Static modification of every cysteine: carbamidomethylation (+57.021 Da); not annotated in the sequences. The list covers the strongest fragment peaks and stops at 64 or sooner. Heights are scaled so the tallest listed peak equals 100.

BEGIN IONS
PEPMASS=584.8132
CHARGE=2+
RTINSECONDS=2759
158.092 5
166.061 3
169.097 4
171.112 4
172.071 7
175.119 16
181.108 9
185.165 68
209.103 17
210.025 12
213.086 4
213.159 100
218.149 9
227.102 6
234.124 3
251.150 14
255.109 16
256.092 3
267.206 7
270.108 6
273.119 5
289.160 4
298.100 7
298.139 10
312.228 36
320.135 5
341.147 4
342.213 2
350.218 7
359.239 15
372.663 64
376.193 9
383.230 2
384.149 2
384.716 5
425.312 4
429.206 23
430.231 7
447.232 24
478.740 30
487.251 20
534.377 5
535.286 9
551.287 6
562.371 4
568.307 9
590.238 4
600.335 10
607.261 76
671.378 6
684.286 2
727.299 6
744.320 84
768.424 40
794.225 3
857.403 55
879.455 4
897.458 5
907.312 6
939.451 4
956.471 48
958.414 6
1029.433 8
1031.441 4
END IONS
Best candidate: VIVLHCASGGR (99%)
Modifications: only the fixed ones | Monoisotopic mass: 1167.6183 Da | Precursor error: -5.5 ppm | Bond coverage: 9 of 10 | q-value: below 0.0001 | From protein: Rhodanese-like domain protein (SPO2945, Q5LPA3) | Taxon: Ruegeria pomeroyi | Precursor neutral mass: 1167.612 Da | Order taken from the database: none
Labelled peaks:
* 158.09 = y1-NH3
* 175.12 = y1
* 185.17 = a2
* 213.16 = b2
* 251.15 = internal LH
* 289.16 = y3
* 312.23 = b3
* 350.22 = internal VLH
* 372.66 = y7++
* 376.19 = y4
* 425.31 = b4
* 429.21 = y8++
* 447.23 = y5
* 478.74 = y9++
* 534.38 = a5
* 535.29 = y10++
* 562.37 = b5
* 590.24 = y6-NH3
* 607.26 = y6
* 727.30 = y7-NH3
* 744.32 = y7
* 857.40 = y8
* 939.45 = y9-NH3
* 956.47 = y9
Probable second peptide in the scan: NGTEPALGPDAK/2 at m/z 585.29, with b2 172.07, y2 218.15, b3 273.12, y4 430.23, y5 487.25, y6 600.34, y8 768.42

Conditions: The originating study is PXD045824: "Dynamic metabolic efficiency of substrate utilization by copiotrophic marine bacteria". Species listed for the study: Alteromonas macleodii and Ruegeria pomeroyi DSS-3. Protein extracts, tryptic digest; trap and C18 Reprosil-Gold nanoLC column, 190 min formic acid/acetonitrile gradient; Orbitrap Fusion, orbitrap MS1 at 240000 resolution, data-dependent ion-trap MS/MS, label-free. Conditions of this sample: strain: DSS-3; material: cells; medium: acetate. Protease used: trypsin. The instrument was Orbitrap Fusion.